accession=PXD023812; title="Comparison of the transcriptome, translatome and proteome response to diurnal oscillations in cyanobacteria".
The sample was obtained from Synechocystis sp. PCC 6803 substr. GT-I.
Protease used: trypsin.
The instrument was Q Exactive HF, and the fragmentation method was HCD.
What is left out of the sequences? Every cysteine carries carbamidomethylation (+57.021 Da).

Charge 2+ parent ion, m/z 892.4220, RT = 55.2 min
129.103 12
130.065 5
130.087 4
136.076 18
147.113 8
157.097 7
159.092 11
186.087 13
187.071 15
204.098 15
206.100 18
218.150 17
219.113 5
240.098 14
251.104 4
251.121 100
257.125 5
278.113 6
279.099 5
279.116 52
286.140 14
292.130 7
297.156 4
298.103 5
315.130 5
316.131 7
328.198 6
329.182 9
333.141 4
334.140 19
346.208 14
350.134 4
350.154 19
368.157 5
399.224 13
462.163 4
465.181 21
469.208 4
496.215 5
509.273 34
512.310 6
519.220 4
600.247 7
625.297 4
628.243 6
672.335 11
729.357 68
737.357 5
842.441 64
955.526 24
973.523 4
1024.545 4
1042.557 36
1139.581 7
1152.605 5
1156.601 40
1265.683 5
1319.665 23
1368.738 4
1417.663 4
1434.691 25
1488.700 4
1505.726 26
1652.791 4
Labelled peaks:
ion	m/z
y1-H2O	129.10
y1-NH3	130.09
Imm-Y	136.08
y1	147.11
int. AD	187.07
y2	218.15
int. FA	219.11
int. DY-CO	251.10
a2	251.12
int. YN	278.11
int. DY	279.10
b2	279.12
int. YQ	292.13
y3-H2O	328.20
y3-NH3	329.18
int. FAD	334.14
y3	346.21
int. ADY	350.13
b3	350.15
b4	465.18
y4	509.27
a5	600.25
b5	628.24
y5	672.34
y6	729.36
y7	842.44
y8	955.53
y9-H2O	1024.55
y9	1042.56
y10-NH3	1139.58
y10	1156.60
y11	1319.67
y12-NH3	1417.66
y12	1434.69
y13-NH3	1488.70
y13	1505.73
y14	1652.79
Putative peptide: MFADYNSILGYYQAK, very high
Chemical formula: C83H118N18O24S; Calculated mass: 1782.8287 Da; Mass error: +0.4 ppm; Intensity explained: 79%; Cleavages seen: 14 of 14; Protein: Slr1618 protein (slr1618, P72896); Residues: 20-34; Taxon: Synechocystis sp.; Measured neutral mass: 1782.829 Da